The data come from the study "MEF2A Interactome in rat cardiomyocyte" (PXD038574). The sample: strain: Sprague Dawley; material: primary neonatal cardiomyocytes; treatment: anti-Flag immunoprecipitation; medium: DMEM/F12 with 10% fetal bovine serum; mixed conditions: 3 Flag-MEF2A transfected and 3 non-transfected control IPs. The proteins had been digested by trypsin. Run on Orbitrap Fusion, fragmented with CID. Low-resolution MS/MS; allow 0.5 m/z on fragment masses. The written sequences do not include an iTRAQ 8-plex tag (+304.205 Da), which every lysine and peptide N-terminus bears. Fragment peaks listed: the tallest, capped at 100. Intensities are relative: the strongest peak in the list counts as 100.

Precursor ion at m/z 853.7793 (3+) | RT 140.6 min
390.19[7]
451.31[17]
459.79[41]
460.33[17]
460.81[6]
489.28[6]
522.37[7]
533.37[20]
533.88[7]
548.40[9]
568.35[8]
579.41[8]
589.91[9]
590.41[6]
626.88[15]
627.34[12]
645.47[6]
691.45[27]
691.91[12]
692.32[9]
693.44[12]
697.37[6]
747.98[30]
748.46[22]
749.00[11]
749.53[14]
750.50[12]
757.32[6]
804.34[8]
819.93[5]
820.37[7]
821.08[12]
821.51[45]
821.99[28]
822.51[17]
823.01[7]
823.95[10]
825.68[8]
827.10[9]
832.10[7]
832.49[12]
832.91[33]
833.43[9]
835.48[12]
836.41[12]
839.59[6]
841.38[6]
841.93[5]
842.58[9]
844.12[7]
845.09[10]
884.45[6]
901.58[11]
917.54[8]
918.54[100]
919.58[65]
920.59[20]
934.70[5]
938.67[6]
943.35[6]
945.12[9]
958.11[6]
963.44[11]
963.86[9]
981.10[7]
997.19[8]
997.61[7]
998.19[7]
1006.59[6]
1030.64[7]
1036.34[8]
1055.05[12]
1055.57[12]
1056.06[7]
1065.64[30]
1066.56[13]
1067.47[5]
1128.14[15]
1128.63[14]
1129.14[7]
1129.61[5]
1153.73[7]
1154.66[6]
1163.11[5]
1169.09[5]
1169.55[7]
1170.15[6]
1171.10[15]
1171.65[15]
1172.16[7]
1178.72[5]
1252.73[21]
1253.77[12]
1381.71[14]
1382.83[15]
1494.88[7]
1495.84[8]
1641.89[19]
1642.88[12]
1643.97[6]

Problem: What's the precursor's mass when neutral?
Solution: Taking the proton mass 1.00728 off the m/z and then multiplying by 3 gives 2558.316 Da.

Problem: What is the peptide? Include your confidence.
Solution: TIDWVSFVEIM(ox)PQNQK
Probability: 99%
Other possibilities: none found

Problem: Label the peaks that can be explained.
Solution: 451.31 (y1) | 459.79 (y5(2+)) | 533.37 (y6(2+)) | 579.41 (y2) | 589.91 (y7(2+)) | 626.88 (b8(2+)) | 691.45 (b9(2+)) | 693.44 (y3) | 747.98 (b10(2+)) | 821.08 (y11(2+)) | 821.51 (y4) | 901.58 (b5-18 or y5-17) | 918.54 (y5) | 963.44 (y13(2+)) | 1006.59 (b6) | 1055.05 (b15(2+)) | 1065.64 (y6) | 1066.56 (y6 M+1) | 1153.73 (b7) | 1154.66 (b7 M+1) | 1178.72 (y7) | 1252.73 (b8) | 1253.77 (b8 M+1) | 1381.71 (b9) | 1382.83 (b9 M+1) | 1494.88 (b10) | 1641.89 (b11) | 1642.88 (b11 M+1)

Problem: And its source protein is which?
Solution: ATP synthase peripheral stalk subunit d, mitochondrial (Atp5pd, P31399), residues 10 to 25; the same sequence is also encoded elsewhere (other genes: 1).